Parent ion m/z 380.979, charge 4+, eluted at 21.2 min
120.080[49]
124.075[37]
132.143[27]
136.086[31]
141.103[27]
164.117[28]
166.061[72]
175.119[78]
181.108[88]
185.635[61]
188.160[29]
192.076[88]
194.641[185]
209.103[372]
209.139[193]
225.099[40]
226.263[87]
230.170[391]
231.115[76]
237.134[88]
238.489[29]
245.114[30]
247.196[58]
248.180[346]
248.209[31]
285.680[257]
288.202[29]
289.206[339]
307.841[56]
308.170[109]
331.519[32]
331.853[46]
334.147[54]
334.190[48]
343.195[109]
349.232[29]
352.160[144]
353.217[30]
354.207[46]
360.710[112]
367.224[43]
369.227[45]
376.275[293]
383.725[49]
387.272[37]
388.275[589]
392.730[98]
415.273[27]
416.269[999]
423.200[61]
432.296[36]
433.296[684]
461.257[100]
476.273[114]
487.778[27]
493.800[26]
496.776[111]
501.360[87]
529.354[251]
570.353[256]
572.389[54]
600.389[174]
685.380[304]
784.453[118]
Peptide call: (tmt)-VSLAVTDTEK(tmt)
Confidence: 90%
Lower-ranked matches: none
Modifications: a TMT 6/10/11-plex tag on the N-terminus and a TMT 6/10/11-plex tag on K10; Formula: C61[13C]8H119N13[15N]2O22; Monoisotopic mass: 1519.8863 Da; Explained intensity: 35%; Bonds covered: 4 of 9; Protein's organism: Homo sapiens; Neutral mass: 1519.887 Da; Order taken from the database: V1-S2, V5-E9
Identified fragments: 416.27 b2+, 388.28 a2+, 230.17 whole tag, 376.28 y1+, 529.35 b3+, 600.39 b4+, 496.78 y7++, 461.26 y6++, 501.36 a3+

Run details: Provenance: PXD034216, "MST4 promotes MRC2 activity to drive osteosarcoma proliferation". The origin of the sample is Homo sapiens. Recorded for this sample: strain: SaOS-2; material: osteosarcoma cells; tmt mix: MST4 overexpression and empty vector control, three replicates each. Cleavage enzyme: trypsin. Acquisition details: instrument Orbitrap Fusion, fragmentation HCD.